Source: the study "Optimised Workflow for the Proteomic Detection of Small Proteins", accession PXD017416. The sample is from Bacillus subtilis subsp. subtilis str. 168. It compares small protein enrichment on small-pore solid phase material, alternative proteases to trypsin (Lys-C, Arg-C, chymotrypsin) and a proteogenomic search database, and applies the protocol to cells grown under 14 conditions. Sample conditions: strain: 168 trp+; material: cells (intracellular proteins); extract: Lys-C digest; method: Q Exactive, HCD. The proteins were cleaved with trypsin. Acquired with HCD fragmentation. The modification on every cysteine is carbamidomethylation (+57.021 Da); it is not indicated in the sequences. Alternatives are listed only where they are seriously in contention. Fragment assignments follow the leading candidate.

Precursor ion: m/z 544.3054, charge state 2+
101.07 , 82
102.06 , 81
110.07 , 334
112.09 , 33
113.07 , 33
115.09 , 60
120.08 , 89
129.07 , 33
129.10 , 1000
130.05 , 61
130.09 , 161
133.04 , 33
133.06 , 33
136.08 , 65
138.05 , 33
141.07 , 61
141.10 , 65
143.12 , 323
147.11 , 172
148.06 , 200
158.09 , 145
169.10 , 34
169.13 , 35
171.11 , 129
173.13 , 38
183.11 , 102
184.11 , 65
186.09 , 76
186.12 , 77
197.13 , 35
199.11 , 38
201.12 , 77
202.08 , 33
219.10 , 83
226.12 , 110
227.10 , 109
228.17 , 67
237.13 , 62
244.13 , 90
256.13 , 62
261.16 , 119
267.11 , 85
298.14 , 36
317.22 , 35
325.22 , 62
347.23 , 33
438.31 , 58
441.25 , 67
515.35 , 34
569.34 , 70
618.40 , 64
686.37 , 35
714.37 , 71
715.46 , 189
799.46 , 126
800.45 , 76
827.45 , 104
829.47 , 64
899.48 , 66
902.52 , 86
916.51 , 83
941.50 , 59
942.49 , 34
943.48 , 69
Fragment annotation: [(112.09, "imm(R-NH3)"), (129.10, "y1-H2O"), (130.09, "y1-NH3"), (147.11, "y1"), (158.09, "a2"), (186.09, "b2"), (244.13, "y2-NH3"), (261.16, "y2"), (686.37, "a7"), (714.37, "b7"), (799.46, "a8"), (827.45, "b8"), (902.52, "y8"), (941.50, "b9")]
Candidate sequences:
#1 NAAIRGMINK | 60%